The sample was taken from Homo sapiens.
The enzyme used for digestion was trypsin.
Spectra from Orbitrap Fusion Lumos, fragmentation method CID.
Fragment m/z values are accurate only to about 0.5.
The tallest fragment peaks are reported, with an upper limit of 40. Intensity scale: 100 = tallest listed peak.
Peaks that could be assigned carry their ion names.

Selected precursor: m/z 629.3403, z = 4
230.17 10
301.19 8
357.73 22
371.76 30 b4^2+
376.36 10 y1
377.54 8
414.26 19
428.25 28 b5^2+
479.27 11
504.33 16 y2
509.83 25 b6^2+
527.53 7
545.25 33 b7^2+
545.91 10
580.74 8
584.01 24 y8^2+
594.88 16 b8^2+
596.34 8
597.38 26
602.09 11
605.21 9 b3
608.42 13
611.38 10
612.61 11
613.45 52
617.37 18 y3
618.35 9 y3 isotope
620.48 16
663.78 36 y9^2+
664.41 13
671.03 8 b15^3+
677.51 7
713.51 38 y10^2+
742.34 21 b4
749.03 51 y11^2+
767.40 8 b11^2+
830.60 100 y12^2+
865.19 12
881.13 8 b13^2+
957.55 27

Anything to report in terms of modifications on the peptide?
Yes; a TMT 6/10/11-plex tag on the N-terminus, oxidation on M2, carbamidomethylation on C9 and a TMT 6/10/11-plex tag on K17.

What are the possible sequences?
* [TMT6plex]-LM[Oxidation]DHIYAVC[Carbamidomethyl]GQVQHLQK[TMT6plex] | 99%

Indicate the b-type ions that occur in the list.
b3, b4, b5, b6, b7, b8, b11, b13 and b15.

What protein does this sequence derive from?
Conserved oligomeric Golgi complex subunit 5 (COG5, Q9UP83), residues 337 to 353.

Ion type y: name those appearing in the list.
y1, y2, y3, y8, y9, y10, y11 and y12.

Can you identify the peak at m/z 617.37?
The m/z 617.37 peak is y3, meaning the last 3 residues (LQK), charge 1+.